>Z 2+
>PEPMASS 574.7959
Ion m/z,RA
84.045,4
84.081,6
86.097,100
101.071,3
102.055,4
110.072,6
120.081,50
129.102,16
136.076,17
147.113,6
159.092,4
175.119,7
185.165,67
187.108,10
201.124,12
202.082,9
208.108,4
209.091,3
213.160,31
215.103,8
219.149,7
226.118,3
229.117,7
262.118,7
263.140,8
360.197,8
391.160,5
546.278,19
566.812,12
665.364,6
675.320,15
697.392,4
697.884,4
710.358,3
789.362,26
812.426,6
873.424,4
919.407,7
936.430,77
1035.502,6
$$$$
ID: IVFNEWNAR, probability 99%
Theoretical neutral mass: 1147.5774 Da
Precursor mass error: -0.2 ppm
Intensity explained: 73%
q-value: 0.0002
Protein's organism: Nematostella vectensis
Measured neutral mass: 1147.577 Da
Order not fixed by the main ion series: N7-A8
Fragment matches: y1 (175.119); y3 (360.197); y4 (546.278); y5 (675.320); y6 (789.362); y7 (936.430); y8 (1035.502); b2 (213.160); y7-NH3 (919.407); a2 (185.165); int(FN) (262.118); int(FNE) (391.160); imm. E-H2O (84.045); imm. L/I (86.097); imm. E (102.055); imm. F (120.081); imm. W (159.092)

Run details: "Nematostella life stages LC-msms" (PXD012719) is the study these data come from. The material is from Nematostella vectensis. The digestion used trypsin. Instrument of acquisition: Q Exactive. The software merged each recognised isotope cluster into one peak at charge 1.